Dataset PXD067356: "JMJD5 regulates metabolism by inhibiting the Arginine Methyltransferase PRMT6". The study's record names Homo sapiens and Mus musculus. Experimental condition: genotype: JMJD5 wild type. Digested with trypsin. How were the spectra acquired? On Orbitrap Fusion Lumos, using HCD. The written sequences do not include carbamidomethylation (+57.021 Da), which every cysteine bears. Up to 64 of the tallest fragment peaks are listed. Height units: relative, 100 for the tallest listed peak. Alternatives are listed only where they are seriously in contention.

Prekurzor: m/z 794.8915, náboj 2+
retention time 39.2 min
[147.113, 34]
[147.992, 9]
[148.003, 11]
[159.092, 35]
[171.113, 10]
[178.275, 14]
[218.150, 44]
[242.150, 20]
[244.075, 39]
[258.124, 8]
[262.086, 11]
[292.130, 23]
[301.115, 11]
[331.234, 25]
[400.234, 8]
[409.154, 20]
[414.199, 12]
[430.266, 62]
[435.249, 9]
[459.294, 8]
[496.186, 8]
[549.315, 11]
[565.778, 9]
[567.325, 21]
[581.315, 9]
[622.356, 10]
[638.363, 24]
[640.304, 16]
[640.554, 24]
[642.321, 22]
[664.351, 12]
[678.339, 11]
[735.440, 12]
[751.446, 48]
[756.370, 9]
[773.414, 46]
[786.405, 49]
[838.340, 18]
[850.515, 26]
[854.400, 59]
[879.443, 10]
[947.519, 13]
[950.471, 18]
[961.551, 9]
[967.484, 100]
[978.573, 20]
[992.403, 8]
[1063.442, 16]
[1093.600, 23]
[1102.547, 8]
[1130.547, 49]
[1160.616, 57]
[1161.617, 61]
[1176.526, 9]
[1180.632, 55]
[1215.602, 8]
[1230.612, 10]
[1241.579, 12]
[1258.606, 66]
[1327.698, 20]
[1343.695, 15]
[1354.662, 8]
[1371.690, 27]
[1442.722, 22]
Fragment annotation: 147.113 y(1) +K, 430.266 y(4) +PSV, 567.325 y(5) +H, 638.363 y(6) +A, 751.446 y(7) +L, 850.515 y(8) +V, 978.573 y(9) +Q, 1093.600 y(10) +D, 1180.632 y(11) +S, 1327.698 y(12) +F, 664.351 y(12)²⁺, 262.086 b(2) +[Carbamyl]-SM, 409.154 b(3) +F, 496.186 b(4) +S, 838.340 b(7) +DQV, 549.315 y(5)-H2O, 961.551 y(9)-NH3, 244.075 b(2)-H2O
Leading candidate: [Carbamyl]-SMFSDQVLAHPSVK
Conf.: fairly high, 90%
Modifications: carbamylation on the N-terminus
Formula: C69H109N19O22S
Monoisotopic mass: 1587.7715 Da
Precursor error: -1.9 ppm
Cleavages seen: 10 of 13
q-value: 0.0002